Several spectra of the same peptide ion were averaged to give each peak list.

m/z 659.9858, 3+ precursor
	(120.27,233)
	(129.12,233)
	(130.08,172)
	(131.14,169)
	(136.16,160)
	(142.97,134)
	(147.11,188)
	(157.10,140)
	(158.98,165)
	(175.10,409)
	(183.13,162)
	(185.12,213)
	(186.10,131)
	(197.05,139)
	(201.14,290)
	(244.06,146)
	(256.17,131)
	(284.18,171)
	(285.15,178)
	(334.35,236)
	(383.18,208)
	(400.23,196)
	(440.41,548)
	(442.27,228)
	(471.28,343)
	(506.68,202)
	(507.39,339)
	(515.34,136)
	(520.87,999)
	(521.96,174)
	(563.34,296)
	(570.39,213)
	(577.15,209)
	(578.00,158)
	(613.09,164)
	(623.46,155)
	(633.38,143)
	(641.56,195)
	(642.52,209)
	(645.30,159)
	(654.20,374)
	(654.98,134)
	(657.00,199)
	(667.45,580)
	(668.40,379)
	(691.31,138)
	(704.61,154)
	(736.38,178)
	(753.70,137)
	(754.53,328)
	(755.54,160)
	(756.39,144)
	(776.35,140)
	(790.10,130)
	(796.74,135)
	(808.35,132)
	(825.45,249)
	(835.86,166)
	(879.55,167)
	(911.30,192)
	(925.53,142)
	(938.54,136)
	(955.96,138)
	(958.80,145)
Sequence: ASANS[Phospho]WTLEIASPVAPQR
Reliability: more likely than not
Other candidates: AS[Phospho]ANSWTLEIASPVAPQR (less likely); ASANSWT[Phospho]LEIASPVAPQR (less likely)
Too few site-determining ions to place the modification firmly.
Peak identities under the best match:
  520.87 b_9^2
  667.45 y_6
  175.10 y_1
  654.20 prec-H2O^3
  471.28 y_4
  754.53 y_7 or b_14^2
  825.45 y_8
  334.35 y_6^2
  570.39 y_5
  383.18 y_3-NH3
  400.23 y_3
  641.56 y_12^2
  911.30 b_8
  285.15 y_2-H2O
  736.38 y_7-H2O
  157.10 y_1-H2O
  938.54 y_9
  790.10 b_15^2

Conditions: The sample analysed here came from Zea mays. Fragmentation was done with HCD. Fragment masses are of low resolution, good to about 0.5 m/z.